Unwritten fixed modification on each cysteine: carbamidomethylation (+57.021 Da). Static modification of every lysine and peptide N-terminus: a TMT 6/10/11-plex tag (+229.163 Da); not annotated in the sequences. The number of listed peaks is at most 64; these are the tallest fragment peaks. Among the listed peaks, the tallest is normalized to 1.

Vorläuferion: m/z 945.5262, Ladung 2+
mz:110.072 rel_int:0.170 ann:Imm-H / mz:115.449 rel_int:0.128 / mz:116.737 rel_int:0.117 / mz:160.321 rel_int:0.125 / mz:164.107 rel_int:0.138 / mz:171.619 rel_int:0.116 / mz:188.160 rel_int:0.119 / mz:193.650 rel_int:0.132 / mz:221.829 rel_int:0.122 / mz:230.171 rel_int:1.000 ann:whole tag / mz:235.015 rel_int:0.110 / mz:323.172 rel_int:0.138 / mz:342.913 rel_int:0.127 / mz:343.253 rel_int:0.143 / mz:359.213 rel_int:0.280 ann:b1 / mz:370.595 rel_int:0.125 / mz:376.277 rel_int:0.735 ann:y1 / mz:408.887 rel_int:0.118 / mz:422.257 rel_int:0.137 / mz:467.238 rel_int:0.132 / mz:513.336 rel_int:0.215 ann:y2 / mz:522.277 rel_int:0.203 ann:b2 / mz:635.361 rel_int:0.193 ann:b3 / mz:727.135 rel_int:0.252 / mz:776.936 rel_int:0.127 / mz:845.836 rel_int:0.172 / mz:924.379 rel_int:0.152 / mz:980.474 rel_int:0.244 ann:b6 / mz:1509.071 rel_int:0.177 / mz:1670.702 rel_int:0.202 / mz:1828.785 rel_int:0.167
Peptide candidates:
1. EYLSEEVQAVHK, probability 99%
PTMs: only the fixed ones
Formula: C79[13C]8H138N18[15N]2O26
Calculated mass: 1889.0300 Da

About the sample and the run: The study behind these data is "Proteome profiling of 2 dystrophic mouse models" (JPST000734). Sample: Mus musculus. Conditions of this sample: strain: C57BL/6 background; material: tibialis anterior muscle; health: mixed: healthy and Duchenne muscular dystrophy models; time: 80 weeks of age; multiplexed genotypes: wild type, mdx, mdx52 (3 mice each); fraction: IEF fraction 67. The proteins underwent trypsin digestion. Instrument: Q Exactive; fragmentation: HCD.